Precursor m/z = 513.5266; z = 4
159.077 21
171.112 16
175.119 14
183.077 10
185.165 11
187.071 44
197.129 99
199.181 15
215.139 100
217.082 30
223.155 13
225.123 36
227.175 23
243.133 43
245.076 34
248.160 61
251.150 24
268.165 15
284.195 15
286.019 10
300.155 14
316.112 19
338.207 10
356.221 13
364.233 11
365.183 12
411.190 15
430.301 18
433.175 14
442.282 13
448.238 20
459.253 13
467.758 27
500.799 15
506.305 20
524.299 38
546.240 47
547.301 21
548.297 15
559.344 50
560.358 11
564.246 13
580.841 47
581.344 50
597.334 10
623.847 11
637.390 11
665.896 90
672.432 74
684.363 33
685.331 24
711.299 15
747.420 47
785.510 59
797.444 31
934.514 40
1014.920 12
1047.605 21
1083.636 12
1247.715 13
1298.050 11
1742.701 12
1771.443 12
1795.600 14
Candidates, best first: {"ELADEYGLLLHIHVAETK": 0.99}
PTMs: none | Molecular formula: C93H147N23O29 | Calculated monoisotopic mass: 2050.0735 Da | Explained intensity: 60% | From protein: 5-methylthioadenosine/S-adenosylhomocysteine deaminase (mtaD, O66851) | Position in protein: 196-213 | Precursor neutral mass: 2050.077 Da | Stretches of unproven order: E1-L2, A3-E5, A15-E16, T17-K18
What each peak is:
* 215.139 = a2
* 665.896 = y12(2+)
* 248.160 = y2
* 581.344 = y10(2+) iso1
* 747.420 = y13(2+)
* 580.841 = y10(2+)
* 187.071 = internal AD
* 243.133 = b2
* 934.514 = y8
* 524.299 = y9(2+)
* 225.123 = b2-18
* 245.076 = internal DE
* 684.363 = y6
* 797.444 = y7
* 217.082 = internal DE-28
* 467.758 = y8(2+)
* 251.150 = internal LH
* 227.175 = internal LL
* 1047.605 = y9
* 159.077 = internal AD-28
* 547.301 = y5
* 448.238 = y4
* 316.112 = internal ADE
* 171.112 = internal GL
* 199.181 = internal LL-28
* 411.190 = b4-18
* 284.195 = internal GLL
* 300.155 = internal LAD
* 223.155 = internal LH-28
* 459.253 = y8-17(2+)
* 637.390 = y11(2+)
* 364.233 = internal LLH
Likely co-fragmented peptide: ELIIELGLK, 2+, precursor 514.32. Ions: y4 430.301, y5 559.344, y6 672.432, y7 785.510

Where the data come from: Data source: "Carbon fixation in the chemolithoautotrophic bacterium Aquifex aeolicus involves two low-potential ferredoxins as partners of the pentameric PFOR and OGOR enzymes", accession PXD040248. The biological material was derived from Aquifex aeolicus. Recorded for this sample: strain: VF5; material: cells; medium: SME mineral medium with H2/CO2 and thiosulfate; time: late exponential phase; extract: soluble fraction. Enzyme: trypsin. Precursors were fragmented using HCD; instrument: Q Exactive.